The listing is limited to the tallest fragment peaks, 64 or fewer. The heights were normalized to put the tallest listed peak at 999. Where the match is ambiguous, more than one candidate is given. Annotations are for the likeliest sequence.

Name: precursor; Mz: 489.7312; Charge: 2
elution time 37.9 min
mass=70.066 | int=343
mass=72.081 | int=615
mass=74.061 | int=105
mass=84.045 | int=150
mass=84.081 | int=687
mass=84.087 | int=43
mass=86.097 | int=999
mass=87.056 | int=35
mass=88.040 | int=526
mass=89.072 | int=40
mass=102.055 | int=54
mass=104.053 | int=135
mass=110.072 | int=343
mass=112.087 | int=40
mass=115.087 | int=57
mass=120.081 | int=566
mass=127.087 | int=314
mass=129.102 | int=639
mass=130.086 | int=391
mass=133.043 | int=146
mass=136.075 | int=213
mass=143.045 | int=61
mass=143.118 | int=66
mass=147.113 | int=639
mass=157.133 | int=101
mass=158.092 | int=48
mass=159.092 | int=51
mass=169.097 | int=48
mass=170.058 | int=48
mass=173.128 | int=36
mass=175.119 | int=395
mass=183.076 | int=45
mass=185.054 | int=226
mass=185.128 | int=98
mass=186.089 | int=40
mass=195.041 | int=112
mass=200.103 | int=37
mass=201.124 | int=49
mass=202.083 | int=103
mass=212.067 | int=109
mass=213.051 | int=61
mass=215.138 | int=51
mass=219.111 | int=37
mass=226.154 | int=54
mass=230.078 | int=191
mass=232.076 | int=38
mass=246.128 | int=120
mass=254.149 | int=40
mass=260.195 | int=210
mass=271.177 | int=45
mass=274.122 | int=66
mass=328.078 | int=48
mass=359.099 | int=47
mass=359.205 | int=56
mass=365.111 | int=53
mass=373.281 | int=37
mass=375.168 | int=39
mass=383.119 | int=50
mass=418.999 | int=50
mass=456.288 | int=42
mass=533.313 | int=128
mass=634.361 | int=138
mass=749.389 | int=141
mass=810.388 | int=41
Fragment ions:
147.113	y_1
260.195	y_2
373.281	y_3
533.313	y_4
634.361	y_5
749.389	y_6
230.078	b_2
129.102	y_1-18
130.086	y_1-17
212.067	b_2-18
213.051	b_2-17
328.078	b_3-17
88.040	a_1
202.083	a_2
375.168	int(TC(+57.02)L)
74.061	imm(T)
84.081	imm(K-17)
86.097	imm(L/I)
87.056	imm(N)
133.043	imm(C(cam))
Assignment: DNDTC(+57.02)LLK
Confidence: 0.99
Modified residues: carbamidomethylation on C5
Elemental formula: C39H67N11O16S
Share of listed intensity explained: 51%
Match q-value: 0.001
From protein: Kindlin-2 N-terminal domain-containing protein (DPMN_096116, A0A9D4LAJ9)
Residues: 294-301
Organism: Dreissena polymorpha
Observed mass: 977.448 Da

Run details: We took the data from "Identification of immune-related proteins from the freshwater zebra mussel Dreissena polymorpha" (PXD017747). Organism(s): Dreissena polymorpha. The study looks for immune proteins of the zebra mussel Dreissena polymorpha by exposing pooled hemolymph ex vivo for 4 h to the protozoan Cryptosporidium parvum or to RNA poly I:C (a virus mimic), against unexposed controls. Hemocytes and plasma were analysed separately by label-free shotgun proteomics, with five replicates per condition and compartment. Protease: trypsin. The measurements were made on Q Exactive HF.